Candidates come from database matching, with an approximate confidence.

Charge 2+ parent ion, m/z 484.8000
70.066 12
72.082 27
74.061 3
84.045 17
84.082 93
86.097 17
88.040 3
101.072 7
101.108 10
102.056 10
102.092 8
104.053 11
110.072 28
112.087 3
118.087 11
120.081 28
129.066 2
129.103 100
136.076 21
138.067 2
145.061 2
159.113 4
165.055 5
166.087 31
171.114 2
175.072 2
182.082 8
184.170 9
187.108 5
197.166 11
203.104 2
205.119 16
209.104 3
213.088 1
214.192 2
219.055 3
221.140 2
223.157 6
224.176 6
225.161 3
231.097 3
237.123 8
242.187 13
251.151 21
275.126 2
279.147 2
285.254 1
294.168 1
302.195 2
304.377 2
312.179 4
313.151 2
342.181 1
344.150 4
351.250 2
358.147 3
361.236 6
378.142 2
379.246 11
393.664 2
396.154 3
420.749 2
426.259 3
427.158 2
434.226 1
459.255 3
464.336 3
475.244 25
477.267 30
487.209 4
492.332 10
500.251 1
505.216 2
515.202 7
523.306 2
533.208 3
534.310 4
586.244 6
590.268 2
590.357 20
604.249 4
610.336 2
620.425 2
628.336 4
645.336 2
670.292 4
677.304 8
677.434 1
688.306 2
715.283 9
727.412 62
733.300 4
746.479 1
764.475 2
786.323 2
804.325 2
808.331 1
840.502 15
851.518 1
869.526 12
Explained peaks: immonium V at 72.082, immonium K-NH3 at 84.082, immonium L/I at 86.097, a1+ at 101.108, immonium H at 110.072, y1+ at 118.087, y2-H2O+ at 187.108, y2+ at 205.119, a2+ at 214.192, b2-H2O+ at 224.176, b2-NH3+ at 225.161, b2+ at 242.187, a3+ at 351.250, b3-H2O+ at 361.236, b3+ at 379.246, y8++ at 420.749, b8++ at 426.259, y5-H2O+ at 459.255, a4+ at 464.336, y5+ at 477.267, b4+ at 492.332, y6+ at 590.357, b5+ at 620.425, y7+ at 727.412, b7+ at 764.475, y8+ at 840.502, b8+ at 851.518
Hits:
#1 KLHIKGSSV (99%)
Mods: none; Elemental formula: C43H77N13O12; Precursor mass error: +4.1 ppm; Explained intensity: 45%; Bond coverage: 7 of 8; Protein's organism: Homo sapiens; Precursor neutral mass: 967.585 Da; Order taken from the database: G6-S7

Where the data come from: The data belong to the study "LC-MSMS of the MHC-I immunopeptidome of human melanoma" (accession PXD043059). Sample species: Homo sapiens. Experimental condition: extract: MHC class I immunoprecipitated peptides. Enzyme: none (no digestion step). Instrument used: orbitrap.